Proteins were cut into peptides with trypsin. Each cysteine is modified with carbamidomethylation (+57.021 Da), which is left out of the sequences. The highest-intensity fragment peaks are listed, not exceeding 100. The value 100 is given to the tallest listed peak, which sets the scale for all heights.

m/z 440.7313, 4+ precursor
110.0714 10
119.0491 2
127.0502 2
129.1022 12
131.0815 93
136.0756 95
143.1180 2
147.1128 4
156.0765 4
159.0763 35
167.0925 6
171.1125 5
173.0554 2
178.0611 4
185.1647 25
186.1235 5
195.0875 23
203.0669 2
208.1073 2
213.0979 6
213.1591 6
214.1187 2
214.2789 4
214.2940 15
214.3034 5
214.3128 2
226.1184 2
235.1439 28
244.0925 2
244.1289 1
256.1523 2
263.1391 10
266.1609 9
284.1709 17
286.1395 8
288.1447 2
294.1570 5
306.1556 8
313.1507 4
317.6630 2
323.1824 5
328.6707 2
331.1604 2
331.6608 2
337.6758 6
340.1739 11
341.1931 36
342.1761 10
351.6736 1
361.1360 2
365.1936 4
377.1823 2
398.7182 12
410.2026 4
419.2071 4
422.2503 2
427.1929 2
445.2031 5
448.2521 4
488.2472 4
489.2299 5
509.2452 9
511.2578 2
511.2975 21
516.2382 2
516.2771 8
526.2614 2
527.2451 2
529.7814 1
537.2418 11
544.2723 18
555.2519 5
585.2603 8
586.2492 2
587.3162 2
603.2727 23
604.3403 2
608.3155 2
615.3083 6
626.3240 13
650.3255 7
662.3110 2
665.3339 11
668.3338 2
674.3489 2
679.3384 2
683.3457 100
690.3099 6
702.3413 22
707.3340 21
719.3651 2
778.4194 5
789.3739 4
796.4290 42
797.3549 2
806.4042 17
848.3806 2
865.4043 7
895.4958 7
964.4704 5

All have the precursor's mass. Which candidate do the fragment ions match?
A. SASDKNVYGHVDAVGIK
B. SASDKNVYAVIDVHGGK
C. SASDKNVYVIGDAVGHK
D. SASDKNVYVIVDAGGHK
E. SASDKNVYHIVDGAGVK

SASDKNVYVIGDAVGHK, listed as C.

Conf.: high
Peaks accounted for:
m/z 147.1128: y1
m/z 284.1709: y2
m/z 341.1931: y3
m/z 511.2975: y5
m/z 256.1523: y5++
m/z 626.3240: y6
m/z 683.3457: y7
m/z 342.1761: y7++
m/z 796.4290: y8
m/z 398.7182: y8++
m/z 895.4958: y9
m/z 448.2521: y9++
m/z 529.7814: y10++
m/z 159.0763: b2
m/z 361.1360: b4
m/z 489.2299: b5
m/z 603.2727: b6
m/z 702.3413: b7
m/z 351.6736: b7++
m/z 865.4043: b8
m/z 964.4704: b9
m/z 129.1022: y1-H2O
m/z 266.1609: y2-H2O
m/z 323.1824: y3-H2O
m/z 422.2503: y4-H2O
m/z 608.3155: y6-H2O
m/z 665.3339: y7-H2O
m/z 778.4194: y8-H2O
m/z 585.2603: b6-H2O
m/z 586.2492: b6-NH3
m/z 848.3806: b8-NH3
m/z 131.0815: a2
m/z 674.3489: a7
m/z 143.1180: internal IG-CO
m/z 167.0925: internal GH-CO
m/z 171.1125: internal IG
m/z 173.0554: internal GD
m/z 185.1647: internal VI-CO
m/z 186.1235: internal NV-CO
m/z 195.0875: internal GH
m/z 203.0669: internal SD
m/z 213.1591: internal VI
m/z 214.1187: internal NV
m/z 235.1439: internal VY-CO
m/z 244.0925: internal GDA
m/z 244.1289: internal DK
m/z 263.1391: internal VY
m/z 286.1395: internal IGD
m/z 294.1570: internal VGH
m/z 313.1507: internal SDK-H2O
m/z 331.1604: internal SDK
m/z 365.1936: internal AVGH
m/z 377.1823: internal NVY
m/z 445.2031: internal SDKN
m/z 110.0714: imm. H
m/z 136.0756: imm. Y